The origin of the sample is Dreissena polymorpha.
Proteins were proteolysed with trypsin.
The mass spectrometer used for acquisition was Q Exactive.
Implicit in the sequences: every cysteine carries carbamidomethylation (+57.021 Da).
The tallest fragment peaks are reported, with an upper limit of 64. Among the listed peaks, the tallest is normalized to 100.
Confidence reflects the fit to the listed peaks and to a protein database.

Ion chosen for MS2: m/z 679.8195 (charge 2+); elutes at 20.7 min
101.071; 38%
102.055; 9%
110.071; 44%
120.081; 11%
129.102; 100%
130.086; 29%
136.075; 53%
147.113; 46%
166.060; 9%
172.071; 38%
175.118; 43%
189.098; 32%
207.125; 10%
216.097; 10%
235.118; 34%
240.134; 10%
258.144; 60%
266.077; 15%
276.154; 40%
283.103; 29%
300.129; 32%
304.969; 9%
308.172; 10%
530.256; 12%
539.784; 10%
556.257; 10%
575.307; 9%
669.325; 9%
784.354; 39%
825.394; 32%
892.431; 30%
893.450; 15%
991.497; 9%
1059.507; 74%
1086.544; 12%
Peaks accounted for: y1 at 147.113; y2 at 276.154; y5 at 575.307; y7 at 825.394; y9 at 1059.507; y9++ at 530.256; b2 at 172.071; b3 at 300.129; y1-H2O at 129.102; y1-NH3 at 130.086; y2-H2O at 258.144; b3-NH3 at 283.103; internal PH-CO at 207.125; internal PH at 235.118; immonium Q at 101.071; immonium E at 102.055; immonium H at 110.071; immonium Y at 136.075
Top hit: NGQPHSYAIDEK
Estimated confidence: 0.99
Close rivals: none
Chemical formula: C58H87N17O21; Calculated mass: 1357.6262 Da; Backbone bonds with an ion: 6 of 11; Protein match: Nudix hydrolase domain-containing protein (DPMN_008342, A0A9D4MZ36); Protein positions: 80-91; Observed mass: 1357.624 Da